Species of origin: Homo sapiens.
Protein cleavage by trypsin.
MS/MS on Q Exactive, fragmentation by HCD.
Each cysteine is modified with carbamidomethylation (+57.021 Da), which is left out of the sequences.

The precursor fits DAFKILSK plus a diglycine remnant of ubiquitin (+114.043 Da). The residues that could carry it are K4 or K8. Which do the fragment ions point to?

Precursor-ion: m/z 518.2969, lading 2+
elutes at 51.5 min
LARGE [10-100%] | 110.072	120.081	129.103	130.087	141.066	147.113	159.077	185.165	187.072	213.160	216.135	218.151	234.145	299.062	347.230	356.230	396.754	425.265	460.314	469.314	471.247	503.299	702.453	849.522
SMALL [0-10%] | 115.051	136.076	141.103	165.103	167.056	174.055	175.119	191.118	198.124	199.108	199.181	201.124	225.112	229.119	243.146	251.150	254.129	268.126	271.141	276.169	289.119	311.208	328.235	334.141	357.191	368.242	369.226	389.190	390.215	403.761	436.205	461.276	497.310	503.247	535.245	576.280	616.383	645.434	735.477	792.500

K4 is the site: DAFK[GG]ILSK. For y1 at 147.113, y2 at 234.145 and y4 at 460.314, K4 gives a match and placement on K8 gives none.

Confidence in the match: secure
Ions assigned:
m/z 120.081: Imm-F
m/z 129.103: y1-H2O
m/z 130.087: y1-NH3
m/z 147.113: y1
m/z 159.077: a2
m/z 187.072: b2
m/z 201.124: internal LS
m/z 216.135: y2-H2O
m/z 234.145: y2
m/z 328.235: internal K[GG]I-CO
m/z 334.141: b3
m/z 347.230: y3
m/z 356.230: internal K[GG]I
m/z 390.215: internal FK[GG]
m/z 425.265: y6++
m/z 460.314: y4
m/z 469.314: internal K[GG]IL
m/z 503.299: internal FK[GG]I
m/z 576.280: b4
m/z 616.383: internal FK[GG]IL
m/z 702.453: y5
m/z 849.522: y6